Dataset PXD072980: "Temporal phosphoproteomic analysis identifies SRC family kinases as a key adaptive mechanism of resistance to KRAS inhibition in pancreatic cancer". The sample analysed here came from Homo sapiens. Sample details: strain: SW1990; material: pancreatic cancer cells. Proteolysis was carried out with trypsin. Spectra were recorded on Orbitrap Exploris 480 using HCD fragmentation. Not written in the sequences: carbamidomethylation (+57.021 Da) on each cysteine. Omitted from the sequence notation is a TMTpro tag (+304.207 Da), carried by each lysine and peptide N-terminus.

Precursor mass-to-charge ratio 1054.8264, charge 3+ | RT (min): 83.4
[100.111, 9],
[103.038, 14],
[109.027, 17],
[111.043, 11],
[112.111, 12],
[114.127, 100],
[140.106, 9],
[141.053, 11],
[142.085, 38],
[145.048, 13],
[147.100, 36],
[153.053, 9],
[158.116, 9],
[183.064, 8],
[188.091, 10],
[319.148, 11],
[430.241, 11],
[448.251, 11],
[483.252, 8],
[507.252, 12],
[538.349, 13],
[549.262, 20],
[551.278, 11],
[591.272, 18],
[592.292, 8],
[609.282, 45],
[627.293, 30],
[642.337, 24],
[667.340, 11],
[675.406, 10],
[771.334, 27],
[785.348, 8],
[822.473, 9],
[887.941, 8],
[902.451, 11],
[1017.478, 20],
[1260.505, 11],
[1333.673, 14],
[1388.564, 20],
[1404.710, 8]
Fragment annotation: y2 at 538.349 | y3 at 675.406 | y4 at 822.473 | y9 at 1333.673 | y9²⁺ at 667.340 | y10 at 1404.710 | y13²⁺ at 887.941 | b3 at 642.337 | b5 at 902.451 | b6 at 1017.478 | b7 at 1260.505 | b8 at 1388.564
ID: SYSPYDY(+79.97)QPCLAGPNQDFHSK (confidence 0.99)
Molecular formula: C126[13C]14H203N30[15N]4O45PS; Error: +3.9 ppm; Bond coverage: 10 of 20; Protein: Tensin-1 (TNS1, Q9HBL0); Position in protein: 917-937; Taxon: Homo sapiens; Precursor neutral mass: 3161.457 Da